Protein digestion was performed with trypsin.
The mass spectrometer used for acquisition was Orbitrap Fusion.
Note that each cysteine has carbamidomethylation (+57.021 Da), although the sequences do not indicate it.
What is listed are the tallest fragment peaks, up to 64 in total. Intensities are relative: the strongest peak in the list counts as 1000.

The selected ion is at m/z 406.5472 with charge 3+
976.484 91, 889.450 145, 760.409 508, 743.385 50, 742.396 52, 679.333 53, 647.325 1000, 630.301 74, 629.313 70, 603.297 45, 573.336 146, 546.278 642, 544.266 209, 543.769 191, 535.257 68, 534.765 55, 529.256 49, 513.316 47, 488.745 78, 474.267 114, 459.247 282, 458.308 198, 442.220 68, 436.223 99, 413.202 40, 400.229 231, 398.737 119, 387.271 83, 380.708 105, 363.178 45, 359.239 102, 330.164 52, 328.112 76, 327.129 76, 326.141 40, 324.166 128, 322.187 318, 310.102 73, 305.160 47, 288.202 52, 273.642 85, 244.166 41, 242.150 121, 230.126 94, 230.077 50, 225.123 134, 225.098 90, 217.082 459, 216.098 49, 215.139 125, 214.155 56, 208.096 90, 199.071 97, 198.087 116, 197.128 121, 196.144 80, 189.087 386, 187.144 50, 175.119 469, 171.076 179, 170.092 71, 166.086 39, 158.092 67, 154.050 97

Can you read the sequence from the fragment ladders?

The precursor at m/z 406.5472, charge 3+, has a neutral mass of 1216.620 Da.

y-ion series, C-terminus onward, starting at 19.018 (water plus a proton):
y1 175.119: +156.101 = R
y2 322.187: +147.068 = F
y3 459.247: +137.060 = H
y4 546.278: +87.031 = S
y5 647.325: +101.047 = T
y6 760.409: +113.084 = L/I
y7 889.450: +129.041 = E
y8 976.484: +87.034 = S
From the final y ion to the whole peptide (MH+): 241.14 = perhaps L/I + Q (order unknown)

These steps get as far as {241.14}SELTSHFR, leaving the gaps open. Any L could be I.

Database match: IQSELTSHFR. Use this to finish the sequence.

The gap of 241.14 is IQ, calculated 241.143.
Whole peptide: calculated 1216.620 Da, measured 1216.620.

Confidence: high
Ion assignments:
| m/z | ion |
|---|---|
| 158.09 | y1-NH3 |
| 171.08 | internal-TS-H2O |
| 175.12 | y1 |
| 187.14 | internal-LT-CO |
| 189.09 | internal-TS |
| 197.13 | internal-LT-H2O |
| 198.09 | internal-QS-H2O |
| 199.07 | internal-SE-H2O |
| 214.16 | a2 |
| 215.14 | internal-LT |
| 216.10 | internal-QS |
| 217.08 | internal-SE |
| 225.10 | internal-SH |
| 225.12 | b2-NH3 |
| 230.13 | y3 2+ |
| 242.15 | b2 |
| 273.64 | y4 2+ |
| 305.16 | y2-NH3 |
| 322.19 | y2 |
| 324.17 | y5 2+ |
| 330.16 | internal-SEL |
| 380.71 | y6 2+ |
| 436.22 | y7-H2O 2+ |
| 442.22 | y3-NH3 |
| 459.25 | y3 |
| 488.75 | y8 2+ |
| 529.26 | y4-NH3 |
| 543.77 | y9-H2O 2+ |
| 544.27 | y9-NH3 2+ |
| 546.28 | y4 |
| 629.31 | y5-H2O |
| 630.30 | y5-NH3 |
| 647.33 | y5 |
| 742.40 | y6-H2O |
| 743.39 | y6-NH3 |
| 760.41 | y6 |
| 889.45 | y7 |
| 976.48 | y8 |